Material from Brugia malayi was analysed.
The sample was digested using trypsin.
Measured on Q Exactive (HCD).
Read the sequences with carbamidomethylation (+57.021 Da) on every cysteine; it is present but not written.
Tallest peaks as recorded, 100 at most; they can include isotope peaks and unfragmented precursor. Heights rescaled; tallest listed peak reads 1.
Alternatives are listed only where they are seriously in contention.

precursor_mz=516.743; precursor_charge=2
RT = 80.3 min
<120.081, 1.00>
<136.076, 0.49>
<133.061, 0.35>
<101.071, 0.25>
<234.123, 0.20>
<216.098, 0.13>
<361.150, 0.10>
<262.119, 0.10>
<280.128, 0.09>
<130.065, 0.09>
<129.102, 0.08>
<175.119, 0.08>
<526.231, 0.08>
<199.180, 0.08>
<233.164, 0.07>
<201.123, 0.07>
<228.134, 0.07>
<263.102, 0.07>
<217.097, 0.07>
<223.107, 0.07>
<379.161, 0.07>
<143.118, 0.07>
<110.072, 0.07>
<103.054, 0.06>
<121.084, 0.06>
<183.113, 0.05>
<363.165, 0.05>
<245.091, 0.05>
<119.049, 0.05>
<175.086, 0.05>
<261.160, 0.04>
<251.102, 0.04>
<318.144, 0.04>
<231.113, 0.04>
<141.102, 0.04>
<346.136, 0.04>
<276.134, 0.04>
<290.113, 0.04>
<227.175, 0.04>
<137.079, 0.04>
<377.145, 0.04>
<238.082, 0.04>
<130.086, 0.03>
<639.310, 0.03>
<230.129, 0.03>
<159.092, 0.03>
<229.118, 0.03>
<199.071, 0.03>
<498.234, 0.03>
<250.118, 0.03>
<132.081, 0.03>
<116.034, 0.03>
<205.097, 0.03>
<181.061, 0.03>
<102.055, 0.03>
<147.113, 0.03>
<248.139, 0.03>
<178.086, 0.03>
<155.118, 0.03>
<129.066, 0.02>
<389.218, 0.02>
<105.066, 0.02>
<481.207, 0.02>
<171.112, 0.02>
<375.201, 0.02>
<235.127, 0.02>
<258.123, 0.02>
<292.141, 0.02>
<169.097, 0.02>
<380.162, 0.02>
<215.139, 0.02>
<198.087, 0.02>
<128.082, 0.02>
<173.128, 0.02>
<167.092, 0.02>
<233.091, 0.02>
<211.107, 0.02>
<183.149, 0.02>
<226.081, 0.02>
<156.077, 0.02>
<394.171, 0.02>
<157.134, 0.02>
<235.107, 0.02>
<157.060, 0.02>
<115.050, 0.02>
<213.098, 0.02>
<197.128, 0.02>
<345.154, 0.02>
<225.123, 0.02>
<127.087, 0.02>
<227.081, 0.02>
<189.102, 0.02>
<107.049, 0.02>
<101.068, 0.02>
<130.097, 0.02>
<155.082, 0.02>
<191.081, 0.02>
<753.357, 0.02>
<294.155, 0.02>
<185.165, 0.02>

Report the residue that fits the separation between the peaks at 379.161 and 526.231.
It works out to 147.070, which fits phenylalanine (F) (residue mass 147.068).

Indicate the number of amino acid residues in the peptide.
Residue count: 8.

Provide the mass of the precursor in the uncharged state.
1031.471 Da, from (m/z − 1.00728) × 2.

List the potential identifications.
  YSQFINFN | firm

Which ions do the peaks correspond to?
120.081	imm F
136.076	imm Y
133.061	y1
101.071	imm Q
216.098	internal-SQ
361.150	b3-H2O
262.119	y2-H2O
280.128	y2
526.231	b4
233.164	internal-FI-CO
228.134	internal-IN
263.102	y2-NH3
223.107	a2
379.161	b3
121.084	imm F iso1
363.165	internal-SQF
261.160	internal-FI
251.102	b2
276.134	internal-QF
137.079	imm Y iso1
377.145	y3-NH3
639.310	b5
498.234	a4
116.034	y1-NH3
248.139	internal-QF-CO
389.218	internal-QFI
375.201	internal-FIN
380.162	b3 iso1
198.087	internal-SQ-H2O
233.091	b2-H2O
394.171	y3
115.050	y1-H2O
345.154	internal-SQF-H2O
753.357	b6

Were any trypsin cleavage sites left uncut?
It has none.

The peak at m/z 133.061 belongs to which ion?
m/z 133.061 is due to y1, that is, the last residue (N), charge 1+.

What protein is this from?
BMA-ENPL-1, isoform b (bma-enpl-1, A0A1P6C609), residues 279 to 286.